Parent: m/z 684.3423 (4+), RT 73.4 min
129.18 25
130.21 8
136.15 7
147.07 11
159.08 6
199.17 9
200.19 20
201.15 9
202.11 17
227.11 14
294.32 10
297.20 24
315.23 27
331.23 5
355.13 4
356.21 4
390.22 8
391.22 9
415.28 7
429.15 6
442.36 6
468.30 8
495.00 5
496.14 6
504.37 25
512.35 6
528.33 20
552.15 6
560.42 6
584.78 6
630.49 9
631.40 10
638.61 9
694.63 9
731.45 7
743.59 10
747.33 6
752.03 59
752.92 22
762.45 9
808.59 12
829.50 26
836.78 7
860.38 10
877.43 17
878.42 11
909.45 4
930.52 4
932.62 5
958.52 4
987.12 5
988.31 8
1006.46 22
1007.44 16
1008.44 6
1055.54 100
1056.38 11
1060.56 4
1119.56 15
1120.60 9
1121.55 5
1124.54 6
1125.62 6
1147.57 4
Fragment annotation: 147.07: y1; 331.23: y3; 468.30: y4; 631.40: y5; 762.45: y6; 877.43: y7; 1006.46: y8; 1119.56: y9; 560.42: y9²⁺; 356.21: b3; 512.35: b5; 630.49: b12²⁺; 694.63: b13²⁺; 752.03: b14²⁺; 808.59: b15²⁺; 987.12: b18²⁺; 129.18: y1-H2O; 860.38: y7-NH3; 200.19: a2; 136.15: imm Y; 878.42: y7 13C; 1007.44: y8 13C; 1120.60: y9 13C
Potential peptides:
- NLKGVNGGKDFEQDILEDMYHAIK: 98%
Monoisotopic mass: 2733.3432 Da
Mass error: -1.1 ppm
Matched intensity: 38%
From protein: Golgi-specific brefeldin A-resistance guanine nucleotide exchange factor 1 (GBF1, Q92538)
Protein positions: 858-881
Order not fixed by the main ion series: N1-K3, G4-V5, N6-E12, A22-I23

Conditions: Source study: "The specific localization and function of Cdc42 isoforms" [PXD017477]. Sample source (organism): Homo sapiens. The sample: strain: HEK; material: cell lysate; extract: GFP-Trap immunoprecipitation, on-bead trypsin/LysC digest; time: 2 days after transfection. The proteins had been digested by trypsin. Acquisition: HCD on Orbitrap Fusion. MS2 resolution: low (0.5 m/z tolerance).